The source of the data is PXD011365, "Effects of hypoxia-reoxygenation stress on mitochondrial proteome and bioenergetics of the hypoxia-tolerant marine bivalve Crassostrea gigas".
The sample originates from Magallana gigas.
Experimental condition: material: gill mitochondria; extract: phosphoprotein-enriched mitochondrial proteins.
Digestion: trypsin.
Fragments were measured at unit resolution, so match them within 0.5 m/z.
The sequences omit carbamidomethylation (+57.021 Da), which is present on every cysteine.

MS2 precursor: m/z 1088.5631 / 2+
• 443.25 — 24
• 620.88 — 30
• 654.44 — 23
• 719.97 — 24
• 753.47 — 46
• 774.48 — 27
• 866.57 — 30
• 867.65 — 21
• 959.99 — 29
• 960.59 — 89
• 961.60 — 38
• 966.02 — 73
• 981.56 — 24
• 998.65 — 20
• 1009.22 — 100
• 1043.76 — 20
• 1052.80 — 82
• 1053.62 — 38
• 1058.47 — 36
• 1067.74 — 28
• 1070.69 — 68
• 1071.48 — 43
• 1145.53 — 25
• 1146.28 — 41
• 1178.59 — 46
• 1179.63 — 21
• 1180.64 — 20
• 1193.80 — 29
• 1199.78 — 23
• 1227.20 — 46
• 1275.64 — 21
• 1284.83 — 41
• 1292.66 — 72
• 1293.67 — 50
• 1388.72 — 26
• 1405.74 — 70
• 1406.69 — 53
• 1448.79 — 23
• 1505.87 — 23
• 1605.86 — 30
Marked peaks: 774.48: y7 | 960.59: y9 +GE | 1178.59: y11 +SM | 1292.66: y12 +N | 1405.74: y13 +L | 1605.86: y15 +TV | 998.65: b10 | 1275.64: y12-NH3 | 1388.72: y13-NH3 | 654.44: b7-H2O | 866.57: b9-H2O | 981.56: b10-NH3 | 1067.74: b11-H2O | 1199.78: b12-NH3 | 867.65: b9-H2O isotope | 961.60: y9 isotope | 1179.63: y11 isotope | 1293.67: y12 isotope | 1406.69: y13 isotope
Plausible peptides: {"GETIAVTVLNSMGEEQITGVK": "90%"}
Modifications: none
Formula: C92H158N24O34S
Precursor error: +1.1 ppm
Intensity explained: 45%
Bonds covered: 6 of 20
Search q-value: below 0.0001
Precursor neutral mass: 2175.112 Da
Residues whose order the peaks leave open: G1-V6, T7-V8, S11-M12, G13-E14, E15-K21